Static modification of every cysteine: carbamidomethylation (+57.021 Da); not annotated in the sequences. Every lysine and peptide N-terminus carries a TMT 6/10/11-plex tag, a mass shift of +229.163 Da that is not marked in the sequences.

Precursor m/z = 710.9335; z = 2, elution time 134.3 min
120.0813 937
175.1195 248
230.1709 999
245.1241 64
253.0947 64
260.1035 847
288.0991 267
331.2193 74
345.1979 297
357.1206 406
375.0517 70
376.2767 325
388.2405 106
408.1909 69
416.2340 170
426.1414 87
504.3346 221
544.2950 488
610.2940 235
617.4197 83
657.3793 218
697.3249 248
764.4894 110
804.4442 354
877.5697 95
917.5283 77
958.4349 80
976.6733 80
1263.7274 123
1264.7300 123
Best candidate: DAQIFIQK
Certainty: moderate, 80%
Other possibilities: DAQLFIQK - very weak, 20%
I/L variants: identical fragment masses.
Measured neutral mass: 1419.852 Da
Peak annotations, taking the likeliest candidate:
120.0813 937 <immonium F>
175.1195 248 <?>
230.1709 999 <intact tag>
245.1241 64 <?>
253.0947 64 <?>
260.1035 847 <?>
288.0991 267 <?>
331.2193 74 <?>
345.1979 297 <b_1>
357.1206 406 <?>
375.0517 70 <?>
376.2767 325 <y_1>
388.2405 106 <a_2>
408.1909 69 <?>
416.2340 170 <b_2>
426.1414 87 <?>
504.3346 221 <y_2>
544.2950 488 <b_3>
610.2940 235 <?>
617.4197 83 <y_3>
657.3793 218 <b_4>
697.3249 248 <?>
764.4894 110 <y_4>
804.4442 354 <b_5>
877.5697 95 <y_5>
917.5283 77 <b_6>
958.4349 80 <?>
976.6733 80 <?>
1263.7274 123 <?>
1264.7300 123 <?>

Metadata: The biological source of the sample is Mus musculus. Islet lysates blocked with MMTS, palmitoylated proteins captured on thiopropyl-sepharose with hydroxylamine cleavage (acyl-RAC), trypsin digested, TMT10plex labelled, nano-LC-MS/MS on Q Exactive HF. Experimental condition: material: pancreatic islets; extract: acyl-RAC palmitoylated protein enrichment. Proteins were subjected to digestion with trypsin. Analysis was carried out on Q Exactive HF.